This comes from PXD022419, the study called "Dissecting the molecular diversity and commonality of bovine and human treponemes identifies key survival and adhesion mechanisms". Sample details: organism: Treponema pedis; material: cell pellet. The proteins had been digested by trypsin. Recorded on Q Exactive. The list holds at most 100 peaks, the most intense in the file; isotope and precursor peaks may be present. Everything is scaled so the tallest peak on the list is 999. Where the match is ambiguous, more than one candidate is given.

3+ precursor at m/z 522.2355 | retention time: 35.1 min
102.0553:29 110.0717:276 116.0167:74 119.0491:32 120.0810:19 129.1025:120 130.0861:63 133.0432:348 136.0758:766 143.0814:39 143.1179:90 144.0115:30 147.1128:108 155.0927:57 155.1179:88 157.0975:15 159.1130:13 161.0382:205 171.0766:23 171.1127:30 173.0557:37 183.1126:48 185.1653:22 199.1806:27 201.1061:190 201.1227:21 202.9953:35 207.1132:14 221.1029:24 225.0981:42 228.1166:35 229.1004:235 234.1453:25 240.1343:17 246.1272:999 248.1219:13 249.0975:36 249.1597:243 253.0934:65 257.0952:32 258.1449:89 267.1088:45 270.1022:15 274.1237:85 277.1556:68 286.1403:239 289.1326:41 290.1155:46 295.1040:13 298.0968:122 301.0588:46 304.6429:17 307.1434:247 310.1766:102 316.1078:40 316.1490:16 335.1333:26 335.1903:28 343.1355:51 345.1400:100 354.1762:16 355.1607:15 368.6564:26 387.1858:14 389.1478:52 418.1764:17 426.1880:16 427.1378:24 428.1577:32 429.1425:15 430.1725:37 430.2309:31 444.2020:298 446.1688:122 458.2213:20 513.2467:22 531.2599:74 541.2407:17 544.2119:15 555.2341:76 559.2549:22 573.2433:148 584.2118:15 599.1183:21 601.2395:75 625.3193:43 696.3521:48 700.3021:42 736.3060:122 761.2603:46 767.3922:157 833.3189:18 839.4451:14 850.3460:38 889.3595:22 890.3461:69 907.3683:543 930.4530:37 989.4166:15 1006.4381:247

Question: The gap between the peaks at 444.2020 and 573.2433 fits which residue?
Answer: The observed gap, 129.0413, agrees with the residue mass of glutamate (E), 129.0426.

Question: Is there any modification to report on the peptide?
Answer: Yes, this peptide carries carbamidomethylation on C1 and carbamidomethylation on C12.

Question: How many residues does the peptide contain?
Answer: 13 residues.

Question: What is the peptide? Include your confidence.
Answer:
  C(+57.02)IDGIVGNYEHC(+57.02)K [99%]

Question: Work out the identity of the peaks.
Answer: 102.0553: imm(E), 110.0717: imm(H), 129.1025: y1-H2O+, 130.0861: y1-NH3+, 133.0432: a1+, 136.0758: imm(Y), 143.1179: internal-GI-CO, 147.1128: y1+, 157.0975: internal-VG, 171.1127: internal-GI, 173.0557: internal-DG, 246.1272: a2+, 249.0975: internal-EH-H2O, 267.1088: internal-EH, 270.1022: internal-HC(+57.02)-CO, 274.1237: b2+, 286.1403: internal-IDG, 289.1326: y2-H2O+, 290.1155: y2-NH3+, 298.0968: internal-HC(+57.02), 307.1434: y2+, 335.1333: internal-GNY, 368.6564: y5++, 389.1478: b3+, 418.1764: a4+, 426.1880: y3-H2O+, 427.1378: internal-EHC(+57.02), 428.1577: b4-H2O+, 430.1725: internal-YEH, 444.2020: y3+, 446.1688: b4+, 531.2599: a5+, 541.2407: b5-H2O+, 544.2119: internal-NYEH, 555.2341: y4-H2O+, 559.2549: b5+, 573.2433: y4+, 736.3060: y5+, 833.3189: y6-NH3+, 850.3460: y6+, 889.3595: y7-H2O+, 890.3461: y7-NH3+, 907.3683: y7+, 989.4166: y8-NH3+, 1006.4381: y8+
Probable co-eluting peptide: LYAASDIYK (2+, m/z 522.28): 277.1556: b2+, 310.1766: y2+, 625.3193: y5+, 696.3521: y6+, 767.3922: y7+, 930.4530: y8+